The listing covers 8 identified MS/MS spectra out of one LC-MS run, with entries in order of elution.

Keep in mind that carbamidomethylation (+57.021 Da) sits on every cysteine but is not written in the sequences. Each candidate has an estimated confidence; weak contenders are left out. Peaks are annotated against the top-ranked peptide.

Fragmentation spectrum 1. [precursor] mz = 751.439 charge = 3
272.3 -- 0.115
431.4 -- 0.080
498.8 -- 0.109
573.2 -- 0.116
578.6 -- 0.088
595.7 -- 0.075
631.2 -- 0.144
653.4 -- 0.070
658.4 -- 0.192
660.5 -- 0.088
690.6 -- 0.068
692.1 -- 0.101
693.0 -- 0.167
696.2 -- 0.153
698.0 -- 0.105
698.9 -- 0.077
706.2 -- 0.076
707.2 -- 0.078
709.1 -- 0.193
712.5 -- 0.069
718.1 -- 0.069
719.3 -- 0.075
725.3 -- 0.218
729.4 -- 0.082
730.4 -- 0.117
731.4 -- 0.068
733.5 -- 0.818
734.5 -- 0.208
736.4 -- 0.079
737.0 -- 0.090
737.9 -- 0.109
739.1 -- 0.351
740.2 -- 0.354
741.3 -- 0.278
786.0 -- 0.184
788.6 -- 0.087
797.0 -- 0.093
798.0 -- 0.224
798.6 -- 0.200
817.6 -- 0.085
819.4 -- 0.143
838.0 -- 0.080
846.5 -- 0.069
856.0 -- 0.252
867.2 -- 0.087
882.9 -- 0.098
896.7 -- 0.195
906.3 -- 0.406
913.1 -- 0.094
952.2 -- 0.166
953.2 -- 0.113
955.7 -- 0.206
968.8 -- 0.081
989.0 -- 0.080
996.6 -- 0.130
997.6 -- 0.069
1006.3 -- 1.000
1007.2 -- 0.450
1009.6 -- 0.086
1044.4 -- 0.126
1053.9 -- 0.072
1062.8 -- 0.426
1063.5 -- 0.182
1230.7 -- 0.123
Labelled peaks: 272.3 is b5^2 | 498.8 is y13^3 or y9^2 | 573.2 is y5 | 658.4 is b6 | 660.5 is y6 | 709.1 is y19^3 | 788.6 is y7 | 797.0 is b14^2 | 798.0 is y14^2 | 846.5 is y15-H2O^2 | 906.3 is y16^2 | 955.7 is y17^2 | 989.0 is b18^2 | 996.6 is y9 | 997.6 is y9 13C | 1006.3 is y18^2 | 1062.8 is y19^2
Proposed peptide: KITVTDTILRDAHQSLIATR
Match confidence: confident, 99%
Mods: none; Cleavages seen: 11 of 19

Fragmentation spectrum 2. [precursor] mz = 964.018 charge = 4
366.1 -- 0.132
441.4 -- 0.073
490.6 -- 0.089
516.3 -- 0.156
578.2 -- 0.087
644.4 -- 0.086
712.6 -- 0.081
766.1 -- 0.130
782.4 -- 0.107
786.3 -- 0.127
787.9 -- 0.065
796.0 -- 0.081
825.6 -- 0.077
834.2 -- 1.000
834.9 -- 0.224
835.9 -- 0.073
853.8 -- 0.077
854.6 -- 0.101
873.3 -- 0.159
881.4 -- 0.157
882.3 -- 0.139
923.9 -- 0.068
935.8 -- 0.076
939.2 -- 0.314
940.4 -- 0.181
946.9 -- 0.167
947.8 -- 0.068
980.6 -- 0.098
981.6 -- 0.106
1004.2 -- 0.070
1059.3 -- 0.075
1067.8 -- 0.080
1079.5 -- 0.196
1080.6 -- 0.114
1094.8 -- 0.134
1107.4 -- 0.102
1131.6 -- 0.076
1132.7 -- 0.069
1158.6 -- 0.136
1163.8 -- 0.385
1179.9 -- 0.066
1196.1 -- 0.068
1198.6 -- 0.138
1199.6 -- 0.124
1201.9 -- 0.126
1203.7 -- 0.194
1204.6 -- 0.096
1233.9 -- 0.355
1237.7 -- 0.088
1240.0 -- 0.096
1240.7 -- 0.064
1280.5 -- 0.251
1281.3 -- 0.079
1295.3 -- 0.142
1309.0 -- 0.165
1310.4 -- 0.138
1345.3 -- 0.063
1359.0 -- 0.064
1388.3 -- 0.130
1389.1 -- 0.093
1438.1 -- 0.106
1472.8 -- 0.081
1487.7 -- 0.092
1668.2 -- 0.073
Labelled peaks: 366.1 is b3 | 441.4 is b8^2 | 578.2 is b5 | 782.4 is b7 | 787.9 is y22^3 | 834.2 is y16^2 | 853.8 is y24^3 | 881.4 is b8 | 939.2 is y18^2 | 1079.5 is b10 | 1080.6 is b10 13C | 1131.6 is y21^2 | 1163.8 is y34^3 | 1201.9 is y35^3 | 1203.7 is y11 | 1204.6 is y11 13C | 1237.7 is b12 | 1240.0 is b24^2 | 1280.5 is y24^2 | 1309.0 is y25^2 | 1472.8 is y14
Proposed peptide: HIDPDGFVVVSAGPTVEQKPLPPPTAPAERPAVTPEH
Match confidence: confident, 99%
Mods: none; Cleavages seen: 15 of 36

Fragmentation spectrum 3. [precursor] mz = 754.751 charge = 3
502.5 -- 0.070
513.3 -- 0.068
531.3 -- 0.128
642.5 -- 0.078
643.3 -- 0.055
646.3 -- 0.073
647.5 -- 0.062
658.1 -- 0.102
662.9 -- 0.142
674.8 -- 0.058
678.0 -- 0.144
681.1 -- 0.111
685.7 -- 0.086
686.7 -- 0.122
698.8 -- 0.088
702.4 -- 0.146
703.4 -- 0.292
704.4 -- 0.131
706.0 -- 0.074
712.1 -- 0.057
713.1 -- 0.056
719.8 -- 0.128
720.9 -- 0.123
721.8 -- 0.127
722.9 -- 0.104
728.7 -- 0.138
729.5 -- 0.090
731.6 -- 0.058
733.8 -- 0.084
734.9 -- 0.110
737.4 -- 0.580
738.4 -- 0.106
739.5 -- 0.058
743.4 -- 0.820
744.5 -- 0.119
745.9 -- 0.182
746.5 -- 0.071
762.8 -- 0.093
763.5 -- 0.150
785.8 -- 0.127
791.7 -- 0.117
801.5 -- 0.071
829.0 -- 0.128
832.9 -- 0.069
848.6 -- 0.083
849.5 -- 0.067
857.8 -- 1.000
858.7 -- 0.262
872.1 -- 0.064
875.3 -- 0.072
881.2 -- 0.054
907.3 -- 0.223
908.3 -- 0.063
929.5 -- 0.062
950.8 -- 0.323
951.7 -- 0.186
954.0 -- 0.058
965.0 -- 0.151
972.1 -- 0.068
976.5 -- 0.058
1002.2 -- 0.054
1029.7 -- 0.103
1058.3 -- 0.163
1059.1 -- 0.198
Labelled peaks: 502.5 is y4 | 531.3 is b6-H2O | 702.4 is y6 | 785.8 is y13^2 | 801.5 is y7 | 829.0 is y14^2 | 857.8 is y15^2 | 907.3 is y16^2 | 929.5 is y8 | 950.8 is y17^2 | 1029.7 is y19^2
Proposed peptide: FGGTSVGSIERIEQVAEKVQK
Match confidence: confident, 99%
Mods: none; Cleavages seen: 10 of 20

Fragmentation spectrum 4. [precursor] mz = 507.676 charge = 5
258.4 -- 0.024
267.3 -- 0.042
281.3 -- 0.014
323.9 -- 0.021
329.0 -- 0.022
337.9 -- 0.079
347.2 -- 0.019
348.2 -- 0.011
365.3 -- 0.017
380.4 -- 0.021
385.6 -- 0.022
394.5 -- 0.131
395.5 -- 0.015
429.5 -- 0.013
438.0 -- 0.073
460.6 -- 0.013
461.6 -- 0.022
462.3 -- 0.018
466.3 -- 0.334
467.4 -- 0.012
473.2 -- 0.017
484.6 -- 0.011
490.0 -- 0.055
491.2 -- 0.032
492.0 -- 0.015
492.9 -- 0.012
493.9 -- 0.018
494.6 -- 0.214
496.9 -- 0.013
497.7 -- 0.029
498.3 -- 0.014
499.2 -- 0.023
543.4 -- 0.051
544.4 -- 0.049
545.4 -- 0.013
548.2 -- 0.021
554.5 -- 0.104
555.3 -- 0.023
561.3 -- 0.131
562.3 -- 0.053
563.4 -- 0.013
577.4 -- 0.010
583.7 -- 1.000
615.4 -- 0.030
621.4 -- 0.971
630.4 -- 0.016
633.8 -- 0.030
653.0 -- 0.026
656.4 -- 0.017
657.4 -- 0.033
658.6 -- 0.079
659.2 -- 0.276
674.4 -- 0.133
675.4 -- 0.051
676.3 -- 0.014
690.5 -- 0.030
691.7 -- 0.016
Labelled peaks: 394.5 is b7^2 | 554.5 is y15^3 | 561.3 is b5 | 562.3 is b5 13C | 583.7 is y16^3 | 621.4 is y17^3 | 674.4 is b6 | 675.4 is b6 13C
Proposed peptide: QHVPVLISEDMVGHKLGEFAATR
Match confidence: confident, 99%
Mods: none; Cleavages seen: 4 of 22

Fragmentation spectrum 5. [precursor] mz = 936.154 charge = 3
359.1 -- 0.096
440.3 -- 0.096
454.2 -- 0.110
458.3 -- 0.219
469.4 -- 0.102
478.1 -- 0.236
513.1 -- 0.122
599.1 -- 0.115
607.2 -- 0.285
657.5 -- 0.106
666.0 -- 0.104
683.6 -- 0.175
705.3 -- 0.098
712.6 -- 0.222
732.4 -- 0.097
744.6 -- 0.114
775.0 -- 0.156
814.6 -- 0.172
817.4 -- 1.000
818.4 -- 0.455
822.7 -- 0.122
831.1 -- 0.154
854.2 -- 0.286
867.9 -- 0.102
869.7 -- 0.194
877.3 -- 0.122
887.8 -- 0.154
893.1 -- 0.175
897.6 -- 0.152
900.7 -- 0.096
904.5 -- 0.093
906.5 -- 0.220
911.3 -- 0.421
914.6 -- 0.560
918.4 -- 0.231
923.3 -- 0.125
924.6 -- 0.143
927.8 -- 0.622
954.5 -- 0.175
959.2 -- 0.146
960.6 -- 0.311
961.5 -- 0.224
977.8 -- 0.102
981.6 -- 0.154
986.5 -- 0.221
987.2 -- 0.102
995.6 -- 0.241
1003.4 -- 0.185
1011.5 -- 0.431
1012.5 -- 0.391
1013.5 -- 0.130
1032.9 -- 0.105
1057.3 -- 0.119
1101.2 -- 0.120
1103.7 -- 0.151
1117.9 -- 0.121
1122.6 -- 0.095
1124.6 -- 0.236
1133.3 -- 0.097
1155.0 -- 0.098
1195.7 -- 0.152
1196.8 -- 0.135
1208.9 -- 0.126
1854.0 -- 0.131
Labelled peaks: 607.2 is y6 | 657.5 is b12^2 | 683.6 is y21^3 | 712.6 is y22^3 | 817.4 is y8 | 818.4 is y8 13C | 854.2 is y18^2 | 911.3 is y19^2 | 918.4 is b19-NH3^2 or b19-H2O^2 | 954.5 is y9 | 960.6 is y20^2 | 986.5 is b9 | 995.6 is b20^2 | 1011.5 is y10 | 1103.7 is y23^2 | 1124.6 is y11 | 1195.7 is y12 | 1196.8 is y12 13C
Proposed peptide: ELGWDASKVNVNGGAIAIGHPIGASGCR
Match confidence: probable, 90%
Mods: only the fixed ones; Cleavages seen: 13 of 27

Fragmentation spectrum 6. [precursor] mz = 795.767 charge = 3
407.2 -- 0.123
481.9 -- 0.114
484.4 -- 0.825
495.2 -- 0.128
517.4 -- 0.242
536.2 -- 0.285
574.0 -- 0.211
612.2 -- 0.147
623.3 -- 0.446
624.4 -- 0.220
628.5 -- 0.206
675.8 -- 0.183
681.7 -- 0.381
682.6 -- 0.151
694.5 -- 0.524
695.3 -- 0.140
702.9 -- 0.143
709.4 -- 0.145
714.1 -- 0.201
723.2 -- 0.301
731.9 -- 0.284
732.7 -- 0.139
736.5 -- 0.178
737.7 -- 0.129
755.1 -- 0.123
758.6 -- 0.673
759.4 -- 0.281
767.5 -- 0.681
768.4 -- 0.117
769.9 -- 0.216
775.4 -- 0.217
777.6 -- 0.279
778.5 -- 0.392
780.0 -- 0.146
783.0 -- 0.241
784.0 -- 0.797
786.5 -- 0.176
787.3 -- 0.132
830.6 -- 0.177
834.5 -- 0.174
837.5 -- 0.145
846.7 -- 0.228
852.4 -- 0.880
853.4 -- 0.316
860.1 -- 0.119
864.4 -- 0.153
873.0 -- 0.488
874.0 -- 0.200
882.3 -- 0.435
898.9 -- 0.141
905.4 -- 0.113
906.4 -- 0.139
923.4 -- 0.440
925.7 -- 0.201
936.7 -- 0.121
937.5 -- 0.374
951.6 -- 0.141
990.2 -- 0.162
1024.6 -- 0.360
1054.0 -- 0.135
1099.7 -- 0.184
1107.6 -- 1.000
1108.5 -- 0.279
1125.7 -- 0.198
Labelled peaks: 407.2 is y3 | 481.9 is b9^2 | 517.4 is b10^2 | 536.2 is y4 | 574.0 is b11^2 | 623.3 is y5 | 624.4 is y5 13C | 681.7 is b13^2 | 694.5 is y6 | 695.3 is y6 13C | 731.9 is b14^2 | 758.6 is b15-H2O^2 | 767.5 is b15^2 | 837.5 is b17-H2O^2 | 846.7 is b17^2 | 852.4 is y8 | 853.4 is y8 13C | 873.0 is b18-H2O^2 | 882.3 is b18^2 | 906.4 is y9-NH3 | 923.4 is y9 | 925.7 is b19^2 | 990.2 is b20^2 | 1024.6 is y10
Proposed peptide: SARPQLPLVAINTTAGTASEMTR
Match confidence: confident, 99%
Mods: none; Cleavages seen: 10 of 22

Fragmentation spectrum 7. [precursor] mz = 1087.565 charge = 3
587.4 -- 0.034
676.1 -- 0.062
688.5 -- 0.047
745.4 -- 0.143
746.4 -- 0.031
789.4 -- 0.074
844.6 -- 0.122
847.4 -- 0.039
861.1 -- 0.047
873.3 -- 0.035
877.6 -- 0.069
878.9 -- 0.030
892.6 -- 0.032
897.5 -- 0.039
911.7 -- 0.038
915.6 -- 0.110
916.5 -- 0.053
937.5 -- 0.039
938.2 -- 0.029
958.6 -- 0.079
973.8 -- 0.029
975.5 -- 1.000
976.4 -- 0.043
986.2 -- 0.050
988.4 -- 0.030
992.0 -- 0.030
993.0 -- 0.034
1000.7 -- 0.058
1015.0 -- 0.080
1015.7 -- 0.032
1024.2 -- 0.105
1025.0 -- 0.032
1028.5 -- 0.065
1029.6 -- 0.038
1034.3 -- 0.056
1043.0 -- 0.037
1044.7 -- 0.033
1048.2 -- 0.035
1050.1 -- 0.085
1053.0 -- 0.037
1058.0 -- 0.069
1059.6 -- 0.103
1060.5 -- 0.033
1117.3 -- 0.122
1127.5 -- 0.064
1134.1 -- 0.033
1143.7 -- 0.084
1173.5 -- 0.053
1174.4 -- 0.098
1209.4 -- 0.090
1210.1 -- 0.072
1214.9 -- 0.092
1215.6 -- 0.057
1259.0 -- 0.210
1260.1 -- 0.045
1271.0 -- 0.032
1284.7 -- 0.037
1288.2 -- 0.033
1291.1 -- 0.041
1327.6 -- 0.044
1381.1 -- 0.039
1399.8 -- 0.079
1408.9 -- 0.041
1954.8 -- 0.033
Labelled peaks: 587.4 is y6 | 688.5 is y7 | 745.4 is y8 | 746.4 is y8 13C | 844.6 is y9 | 897.5 is y10-H2O | 915.6 is y10 | 916.5 is y10 13C | 1015.0 is b20-H2O^2 or y21-H2O^2 | 1024.2 is y21^2 or b20^2 | 1028.5 is y11 | 1029.6 is y11 13C | 1059.6 is b21^2 | 1117.3 is b22^2 | 1127.5 is b11 | 1143.7 is y12 | 1209.4 is b24^2 | 1214.9 is y13 or b12 | 1259.0 is b25^2 | 1408.9 is b29^2
Proposed peptide: AAGYTAVISHRSGETEDSTIADLAVGTAAGQIK
Match confidence: probable, 90%
Mods: none; Cleavages seen: 9 of 32

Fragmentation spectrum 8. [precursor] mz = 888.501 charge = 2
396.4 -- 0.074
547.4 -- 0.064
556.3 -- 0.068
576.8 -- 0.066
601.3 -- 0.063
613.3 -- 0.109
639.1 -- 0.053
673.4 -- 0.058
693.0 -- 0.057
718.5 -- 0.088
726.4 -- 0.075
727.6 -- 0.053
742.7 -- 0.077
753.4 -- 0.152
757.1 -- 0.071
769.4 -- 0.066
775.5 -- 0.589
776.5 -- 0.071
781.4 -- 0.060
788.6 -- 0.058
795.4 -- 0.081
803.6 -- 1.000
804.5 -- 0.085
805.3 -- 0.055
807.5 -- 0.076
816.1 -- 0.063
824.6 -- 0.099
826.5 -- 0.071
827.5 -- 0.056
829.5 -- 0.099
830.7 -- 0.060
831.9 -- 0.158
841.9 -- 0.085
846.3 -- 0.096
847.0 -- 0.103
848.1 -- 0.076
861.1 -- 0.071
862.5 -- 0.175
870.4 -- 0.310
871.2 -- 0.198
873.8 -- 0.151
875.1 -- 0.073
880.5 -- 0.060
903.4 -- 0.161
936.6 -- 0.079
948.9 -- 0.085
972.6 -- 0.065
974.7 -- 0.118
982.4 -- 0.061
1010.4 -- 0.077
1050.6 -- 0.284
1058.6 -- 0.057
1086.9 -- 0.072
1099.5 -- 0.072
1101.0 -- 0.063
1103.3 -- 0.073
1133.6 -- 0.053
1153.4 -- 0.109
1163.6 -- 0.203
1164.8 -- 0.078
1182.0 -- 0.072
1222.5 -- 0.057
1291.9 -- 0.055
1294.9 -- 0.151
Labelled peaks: 547.4 is y5 | 613.3 is b6 | 718.5 is y7 | 726.4 is b7 | 775.5 is y8 | 776.5 is y8 13C | 803.6 is y15^2 | 873.8 is b8 | 903.4 is y9 | 1050.6 is y10 | 1058.6 is b10 | 1163.6 is y11 | 1164.8 is y11 13C | 1294.9 is y12
Proposed peptide: GIPTLMLFKGGNVEATK
Match confidence: confident, 99%
Mods: none; Cleavages seen: 8 of 16

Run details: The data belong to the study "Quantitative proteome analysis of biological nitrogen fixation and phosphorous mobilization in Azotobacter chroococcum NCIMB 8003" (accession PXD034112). Label-free quantitative proteomics of the free-living diazotroph Azotobacter chroococcum grown under nitrogen-fixing (diazotrophic) and/or phosphorus-mobilizing conditions. Cells were sampled at matched growth and consumption rates to compare proteome changes between conditions. The dataset was later reanalysed to test how statistical methods affect functional enrichment. The digest was prepared with trypsin. Fragmentation was carried out by CID, with Orbitrap Fusion as the instrument. Low-resolution MS/MS; allow 0.5 m/z on fragment masses.